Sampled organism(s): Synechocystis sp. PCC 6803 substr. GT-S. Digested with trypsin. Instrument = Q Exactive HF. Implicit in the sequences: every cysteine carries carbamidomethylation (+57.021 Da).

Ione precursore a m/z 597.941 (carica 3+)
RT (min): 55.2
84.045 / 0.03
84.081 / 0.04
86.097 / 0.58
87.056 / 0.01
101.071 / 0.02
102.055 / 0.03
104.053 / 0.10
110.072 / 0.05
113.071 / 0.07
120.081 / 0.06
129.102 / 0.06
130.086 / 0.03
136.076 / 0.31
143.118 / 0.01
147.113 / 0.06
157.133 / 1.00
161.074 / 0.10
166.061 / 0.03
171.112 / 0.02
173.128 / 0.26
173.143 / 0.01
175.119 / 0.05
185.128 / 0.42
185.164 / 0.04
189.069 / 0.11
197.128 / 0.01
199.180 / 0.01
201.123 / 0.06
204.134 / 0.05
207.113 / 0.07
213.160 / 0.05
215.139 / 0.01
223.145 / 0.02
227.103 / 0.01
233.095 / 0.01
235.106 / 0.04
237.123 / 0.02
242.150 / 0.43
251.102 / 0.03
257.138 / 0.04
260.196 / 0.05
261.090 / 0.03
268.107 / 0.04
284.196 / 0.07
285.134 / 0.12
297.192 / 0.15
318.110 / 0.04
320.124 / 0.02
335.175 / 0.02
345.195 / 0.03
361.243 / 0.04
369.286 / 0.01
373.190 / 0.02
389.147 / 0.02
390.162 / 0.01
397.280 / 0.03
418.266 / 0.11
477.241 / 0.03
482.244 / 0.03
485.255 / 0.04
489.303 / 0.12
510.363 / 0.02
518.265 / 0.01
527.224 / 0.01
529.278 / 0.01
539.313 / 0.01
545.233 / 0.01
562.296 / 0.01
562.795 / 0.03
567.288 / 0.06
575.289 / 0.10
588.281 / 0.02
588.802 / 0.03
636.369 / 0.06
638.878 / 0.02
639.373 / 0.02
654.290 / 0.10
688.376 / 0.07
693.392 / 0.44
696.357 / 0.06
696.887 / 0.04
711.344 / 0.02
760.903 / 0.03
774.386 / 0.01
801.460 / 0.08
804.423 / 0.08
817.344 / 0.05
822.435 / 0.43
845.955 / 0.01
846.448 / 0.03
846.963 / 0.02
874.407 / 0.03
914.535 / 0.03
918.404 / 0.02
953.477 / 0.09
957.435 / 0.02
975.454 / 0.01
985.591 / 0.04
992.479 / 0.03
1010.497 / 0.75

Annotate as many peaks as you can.
y1 +K 147.113; y2 +G 204.134; y3 +M 335.175; y4 +F 482.244; y6 +GD 654.290; y7 +Y 817.344; y8 +T 918.404; b2 +TV 201.123; b4 +FH 485.255; b6 +PE 711.344; b7 +Y 874.407; b8 +T 975.454; y1-H2O 129.102; y1-NH3 130.086; b8-H2O 957.435; a2 173.128; imm(E-H2O) 84.045; imm(K-NH3) 84.081; imm(E) 102.055; imm(M) 104.053; imm(H) 110.072; imm(F) 120.081; imm(Y) 136.076

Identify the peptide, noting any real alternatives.
1. TVFHPEYTYGDFMGK: 99%

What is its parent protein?
LlaI.2 protein (llaI.2, P72665), residues 145 to 159.